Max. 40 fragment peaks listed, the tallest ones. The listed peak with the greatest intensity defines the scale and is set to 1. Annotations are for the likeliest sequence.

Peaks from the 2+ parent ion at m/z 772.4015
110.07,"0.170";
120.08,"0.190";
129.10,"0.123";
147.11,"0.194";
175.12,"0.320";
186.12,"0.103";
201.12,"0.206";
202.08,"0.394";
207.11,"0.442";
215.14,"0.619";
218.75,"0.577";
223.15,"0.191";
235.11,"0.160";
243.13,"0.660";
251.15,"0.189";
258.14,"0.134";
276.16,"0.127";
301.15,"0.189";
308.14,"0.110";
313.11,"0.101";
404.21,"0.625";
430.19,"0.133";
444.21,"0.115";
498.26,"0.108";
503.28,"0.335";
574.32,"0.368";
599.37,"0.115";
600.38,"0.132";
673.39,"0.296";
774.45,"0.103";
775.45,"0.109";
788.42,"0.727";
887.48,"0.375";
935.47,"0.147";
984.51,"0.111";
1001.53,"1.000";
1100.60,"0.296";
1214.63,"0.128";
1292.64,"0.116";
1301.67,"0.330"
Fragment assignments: y1 +K (147.11), y2 +E (276.16), y4 +GA (404.21), y5 +V (503.28), y6 +A (574.32), y7 +V (673.39), y8 +D (788.42), y9 +V (887.48), y10 +N (1001.53), y11 +V (1100.60), y12 +N (1214.63), y13 +S (1301.67), b2 +IE (243.13), b4 +SN (444.21), y1-H2O (129.10), y2-H2O (258.14), y10-NH3 (984.51), a2 (215.14), internal SN (202.08), internal SNV (301.15), internal ESNV (430.19)
Ranking:
* IESNVNVDVAVGAEK - 99%
Modifications: none
Formula: C65H110N18O25
Calculated monoisotopic mass: 1542.7890 Da
Share of listed intensity explained: 67%
Bond coverage: 12 of 14
From protein: Stretchin-Mlck, isoform U (Strn-Mlck, A0A0B4KG35)
Protein positions: 6078-6092
Order taken from the database: I1-E2, G12-A13

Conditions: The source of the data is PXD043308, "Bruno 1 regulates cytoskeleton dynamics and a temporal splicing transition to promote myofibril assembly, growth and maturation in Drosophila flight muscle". The sample analysed here came from Drosophila melanogaster. Dissected flight muscle (30 flies per sample) processed with iST kit (trypsin); peptides separated on 25 cm C18 nanoLC column, 100 min gradient; Q Exactive HF, data-dependent top-10 acquisition, label-free. Experimental condition: material: flight muscle. The proteins had been digested by trypsin. The fragmentation method was HCD, and the measurements were made on Q Exactive HF.